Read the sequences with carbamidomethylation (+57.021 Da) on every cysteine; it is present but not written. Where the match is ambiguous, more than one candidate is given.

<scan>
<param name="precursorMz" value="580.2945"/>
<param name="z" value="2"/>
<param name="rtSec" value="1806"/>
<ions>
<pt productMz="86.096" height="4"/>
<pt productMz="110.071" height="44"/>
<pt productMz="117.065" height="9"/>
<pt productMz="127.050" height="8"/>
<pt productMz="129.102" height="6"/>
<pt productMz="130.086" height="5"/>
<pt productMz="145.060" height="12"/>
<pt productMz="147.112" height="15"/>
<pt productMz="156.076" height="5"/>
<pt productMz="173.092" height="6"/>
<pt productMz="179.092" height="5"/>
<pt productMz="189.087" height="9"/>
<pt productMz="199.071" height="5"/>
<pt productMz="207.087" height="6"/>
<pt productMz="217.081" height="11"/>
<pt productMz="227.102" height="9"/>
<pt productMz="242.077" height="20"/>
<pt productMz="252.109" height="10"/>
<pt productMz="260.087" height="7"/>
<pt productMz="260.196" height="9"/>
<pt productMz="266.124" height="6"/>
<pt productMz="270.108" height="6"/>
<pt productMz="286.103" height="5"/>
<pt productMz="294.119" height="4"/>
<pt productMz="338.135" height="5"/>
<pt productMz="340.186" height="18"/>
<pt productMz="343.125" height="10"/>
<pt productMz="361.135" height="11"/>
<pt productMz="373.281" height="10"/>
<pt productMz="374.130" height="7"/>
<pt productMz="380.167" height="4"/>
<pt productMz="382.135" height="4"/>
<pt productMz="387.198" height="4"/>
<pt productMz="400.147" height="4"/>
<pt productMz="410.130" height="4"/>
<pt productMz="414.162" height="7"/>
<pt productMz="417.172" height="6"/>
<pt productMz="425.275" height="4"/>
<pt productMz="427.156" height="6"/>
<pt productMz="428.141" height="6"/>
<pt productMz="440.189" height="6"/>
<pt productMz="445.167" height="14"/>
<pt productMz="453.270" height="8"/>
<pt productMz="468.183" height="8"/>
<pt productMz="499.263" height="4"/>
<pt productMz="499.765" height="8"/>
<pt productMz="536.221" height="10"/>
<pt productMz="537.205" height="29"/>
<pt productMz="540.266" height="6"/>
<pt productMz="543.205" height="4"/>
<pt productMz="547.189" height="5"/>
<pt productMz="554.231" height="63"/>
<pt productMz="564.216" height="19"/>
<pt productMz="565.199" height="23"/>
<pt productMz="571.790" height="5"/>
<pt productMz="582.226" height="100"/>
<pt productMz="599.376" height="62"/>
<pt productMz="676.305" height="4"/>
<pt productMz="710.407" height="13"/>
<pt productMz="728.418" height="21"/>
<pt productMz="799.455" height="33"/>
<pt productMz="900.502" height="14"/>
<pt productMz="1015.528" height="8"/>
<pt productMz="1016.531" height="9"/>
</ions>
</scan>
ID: GSDTAEPELIK
Chance of being right: 0.99
Close rivals: -
Chemical formula: C49H82N12O20
Explained intensity: 40%
Species: Prevotella intermedia
Neutral mass: 1158.574 Da
Assigned peaks:
147.112	y1
260.196	y2
373.281	y3
599.376	y5
728.418	y6
799.455	y7
900.502	y8
1015.528	y9
145.060	b2
260.087	b3
361.135	b4
129.102	y1-H2O
130.086	y1-NH3
710.407	y6-H2O
499.263	y9-H2O++
127.050	b2-H2O
242.077	b3-H2O
343.125	b4-H2O
414.162	b5-H2O
543.205	b6-H2O
117.065	a2
340.186	internal PEL
453.270	internal PELI
86.096	imm. L/I
1016.531	y9 iso1

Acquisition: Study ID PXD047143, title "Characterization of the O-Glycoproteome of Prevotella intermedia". The specimen is from Prevotella intermedia ATCC 25611 = DSM 20706. Recorded for this sample: strain: ATCC 25611. Proteolysis was carried out with trypsin. Analysis was carried out on Orbitrap Fusion Lumos.